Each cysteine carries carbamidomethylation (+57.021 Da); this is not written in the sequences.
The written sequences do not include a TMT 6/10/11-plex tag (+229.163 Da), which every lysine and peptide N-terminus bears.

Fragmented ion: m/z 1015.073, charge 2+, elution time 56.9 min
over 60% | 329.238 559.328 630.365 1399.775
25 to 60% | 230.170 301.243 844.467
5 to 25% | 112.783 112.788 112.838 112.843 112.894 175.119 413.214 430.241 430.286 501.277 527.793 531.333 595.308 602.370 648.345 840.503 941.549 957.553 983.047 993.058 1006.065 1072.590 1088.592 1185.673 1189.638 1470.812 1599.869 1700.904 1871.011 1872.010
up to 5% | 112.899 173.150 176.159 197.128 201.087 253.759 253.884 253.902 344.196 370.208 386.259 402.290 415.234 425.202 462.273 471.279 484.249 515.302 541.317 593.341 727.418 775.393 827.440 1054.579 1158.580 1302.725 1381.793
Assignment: VTEAPLTMLPVFAPSAR - 0.99
Mods: only the fixed ones
Elemental formula: C90[13C]4H154N21[15N]O25S
Calculated mass: 2028.1281 Da
Intensity explained: 84%
Backbone bonds with an ion: 13 of 16
Measured neutral mass: 2028.131 Da
Ion assignments: 175.119 y1; 197.128 PV internal; 201.087 EA internal; 230.170 cleaved tag; 301.243 a1; 329.238 b1; 344.196 PVF internal; 402.290 a2; 413.214 y4-NH3; 415.234 PVFA internal; 430.241 y4; 430.286 b2; 484.249 y5-NH3; 501.277 y5; 531.333 a3; 541.317 b3-H2O; 559.328 b3; 602.370 a4; 630.365 b4; 648.345 y6; 727.418 b5; 827.440 y8-NH3; 840.503 b6; 844.467 y8; 941.549 b7; 957.553 y9; 1006.065 precursor-H2O++; 1054.579 b8-H2O; 1072.590 b8; 1088.592 y10; 1185.673 b9; 1189.638 y11; 1302.725 y12; 1381.793 b11; 1399.775 y13; 1470.812 y14; 1599.869 y15; 1700.904 y16

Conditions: Organism: Oceanidesulfovibrio marinus. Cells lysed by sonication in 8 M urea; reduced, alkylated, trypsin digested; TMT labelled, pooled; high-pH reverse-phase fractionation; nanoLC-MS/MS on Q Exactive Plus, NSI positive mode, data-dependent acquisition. Recorded for this sample: run type: fraction series; strain: CS1; material: cells. Enzymatic digestion was performed using trypsin. Fragmentation by HCD; spectra measured on Q Exactive Plus.